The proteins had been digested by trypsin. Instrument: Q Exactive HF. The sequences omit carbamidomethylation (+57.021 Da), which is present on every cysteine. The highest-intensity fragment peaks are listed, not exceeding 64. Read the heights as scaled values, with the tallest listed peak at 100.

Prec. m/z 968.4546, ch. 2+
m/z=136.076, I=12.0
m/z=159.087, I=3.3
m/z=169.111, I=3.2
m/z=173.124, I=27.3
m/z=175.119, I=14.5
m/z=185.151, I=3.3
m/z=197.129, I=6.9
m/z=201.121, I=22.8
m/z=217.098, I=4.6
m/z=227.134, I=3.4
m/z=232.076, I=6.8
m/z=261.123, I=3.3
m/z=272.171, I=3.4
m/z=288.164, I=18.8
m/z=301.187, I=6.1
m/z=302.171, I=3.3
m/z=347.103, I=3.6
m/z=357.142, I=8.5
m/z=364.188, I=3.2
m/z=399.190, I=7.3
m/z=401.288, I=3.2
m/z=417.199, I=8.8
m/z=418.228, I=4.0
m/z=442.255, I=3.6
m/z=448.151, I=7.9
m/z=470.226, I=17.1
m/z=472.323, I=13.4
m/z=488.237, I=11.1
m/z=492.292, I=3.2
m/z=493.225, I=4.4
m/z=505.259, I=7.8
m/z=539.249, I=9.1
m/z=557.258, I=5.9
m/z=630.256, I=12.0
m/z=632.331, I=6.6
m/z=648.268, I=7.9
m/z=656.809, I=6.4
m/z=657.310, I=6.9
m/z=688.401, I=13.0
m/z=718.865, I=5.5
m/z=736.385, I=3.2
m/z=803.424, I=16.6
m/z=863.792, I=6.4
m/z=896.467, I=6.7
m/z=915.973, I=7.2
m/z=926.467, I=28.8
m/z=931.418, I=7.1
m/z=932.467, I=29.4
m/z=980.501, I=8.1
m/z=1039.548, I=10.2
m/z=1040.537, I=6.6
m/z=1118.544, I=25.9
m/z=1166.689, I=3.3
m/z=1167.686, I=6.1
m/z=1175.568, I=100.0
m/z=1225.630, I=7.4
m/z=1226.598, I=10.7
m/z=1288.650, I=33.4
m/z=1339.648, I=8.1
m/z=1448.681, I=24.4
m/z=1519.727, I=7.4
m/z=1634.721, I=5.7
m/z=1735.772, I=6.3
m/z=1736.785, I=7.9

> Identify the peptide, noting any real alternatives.
SITDACIGWEDTDALLR, almost certain, 99%

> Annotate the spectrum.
[(175.12, "y1"), (201.12, "b2"), (232.08, "int AC"), (302.17, "b3"), (347.10, "int DAC"), (399.19, "b4-H2O"), (401.29, "y3"), (417.20, "b4"), (448.15, "int TDAC"), (470.23, "b5-H2O"), (472.32, "y4"), (488.24, "b5"), (630.26, "b6-H2O"), (648.27, "b6"), (688.40, "y6"), (803.42, "y7"), (932.47, "y8"), (1118.54, "y9"), (1175.57, "y10"), (1288.65, "y11"), (1448.68, "y12"), (1519.73, "y13"), (1634.72, "y14"), (1735.77, "y15"), (1736.79, "y15+i")]

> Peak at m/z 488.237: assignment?
m/z 488.237 corresponds to b5, i.e. the first 5 residues (SITDA), charge 1+.